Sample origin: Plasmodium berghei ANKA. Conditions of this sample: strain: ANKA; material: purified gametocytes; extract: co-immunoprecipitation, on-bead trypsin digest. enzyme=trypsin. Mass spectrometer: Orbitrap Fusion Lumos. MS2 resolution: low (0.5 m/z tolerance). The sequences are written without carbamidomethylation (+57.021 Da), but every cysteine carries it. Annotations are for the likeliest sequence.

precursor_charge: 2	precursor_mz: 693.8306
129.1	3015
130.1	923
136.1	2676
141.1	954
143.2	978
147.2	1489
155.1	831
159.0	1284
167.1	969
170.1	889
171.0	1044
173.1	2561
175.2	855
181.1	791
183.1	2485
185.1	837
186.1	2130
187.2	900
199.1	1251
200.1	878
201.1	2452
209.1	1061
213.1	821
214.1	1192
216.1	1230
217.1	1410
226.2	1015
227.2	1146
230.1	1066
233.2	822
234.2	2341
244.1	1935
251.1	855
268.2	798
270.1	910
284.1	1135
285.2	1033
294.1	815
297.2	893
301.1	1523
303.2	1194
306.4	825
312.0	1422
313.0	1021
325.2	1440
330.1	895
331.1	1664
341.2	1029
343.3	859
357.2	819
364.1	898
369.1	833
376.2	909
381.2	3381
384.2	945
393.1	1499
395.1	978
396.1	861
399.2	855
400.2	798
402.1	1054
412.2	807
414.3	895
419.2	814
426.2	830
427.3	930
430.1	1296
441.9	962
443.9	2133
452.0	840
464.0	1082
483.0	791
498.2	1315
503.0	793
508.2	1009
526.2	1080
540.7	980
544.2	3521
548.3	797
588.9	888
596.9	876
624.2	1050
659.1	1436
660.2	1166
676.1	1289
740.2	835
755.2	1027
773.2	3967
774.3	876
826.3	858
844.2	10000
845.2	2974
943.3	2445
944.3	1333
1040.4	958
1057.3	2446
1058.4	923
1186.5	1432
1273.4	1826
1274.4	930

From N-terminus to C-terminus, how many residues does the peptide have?
The peptide has 12 residues.

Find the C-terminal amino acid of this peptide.
Lysine, written K.

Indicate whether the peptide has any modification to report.
The answer is no.

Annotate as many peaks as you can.
m/z 147.2: y1
m/z 234.2: y2
m/z 381.2: y3
m/z 544.2: y4
m/z 659.1: y5
m/z 773.2: y6
m/z 844.2: y7
m/z 943.3: y8
m/z 1057.3: y9
m/z 1186.5: y10
m/z 1273.4: y11
m/z 201.1: b2
m/z 330.1: b3
m/z 443.9: b4
m/z 129.1: y1-H2O
m/z 183.1: b2-H2O
m/z 312.0: b3-H2O
m/z 173.1: a2
m/z 526.2: b5-NH3 or y4-H2O
m/z 826.3: b8-NH3 or y7-H2O
m/z 136.1: Y immonium
m/z 774.3: y6 iso1
m/z 845.2: y7 iso1
m/z 944.3: y8 iso1
m/z 1058.4: y9 iso1
m/z 1274.4: y11 iso1

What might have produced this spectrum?
LSENVANDYFSK
Probability correct: 99%
Close rivals: none close